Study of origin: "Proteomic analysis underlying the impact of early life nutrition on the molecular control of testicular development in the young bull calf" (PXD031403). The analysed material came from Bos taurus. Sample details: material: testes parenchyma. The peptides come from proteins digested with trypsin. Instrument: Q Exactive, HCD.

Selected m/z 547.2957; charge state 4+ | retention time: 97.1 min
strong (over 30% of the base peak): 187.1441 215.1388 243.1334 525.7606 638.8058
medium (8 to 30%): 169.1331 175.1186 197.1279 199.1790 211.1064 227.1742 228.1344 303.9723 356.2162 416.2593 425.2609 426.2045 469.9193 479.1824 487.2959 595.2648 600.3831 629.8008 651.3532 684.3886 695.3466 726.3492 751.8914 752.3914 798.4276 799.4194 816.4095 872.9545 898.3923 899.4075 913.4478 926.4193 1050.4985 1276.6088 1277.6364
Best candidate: VQTLLELLPEHDFPEHLR (almost certain)
Theoretical neutral mass: 2185.1532 Da
Error: +0.2 ppm
Intensity explained: 75%
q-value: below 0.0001
Species: Bos taurus
Neutral mass: 2185.154 Da
Residues the ladder does not order: V1-Q2, T3-L4, P9-E10, P14-E15, H16-L17
Fragment matches: y1 = 175.12, int TL-CO = 187.14, int TL-H2O = 197.13, int LL-CO = 199.18, b2-NH3 = 211.11, int TL = 215.14, int LL = 227.17, b2 = 228.13, int LE = 243.13, int LLE = 356.22, y3 = 425.26, y10³⁺ = 426.20, y8²⁺ = 525.76, y10-H2O²⁺ = 629.80, y10²⁺ = 638.81, y5 = 651.35, b6 = 684.39, y11²⁺ = 695.35, y12²⁺ = 751.89, y12²⁺+i = 752.39, y6 = 798.43, y13²⁺ = 816.41, y14²⁺ = 872.95, y7 = 913.45, y8 = 1050.50, y10 = 1276.61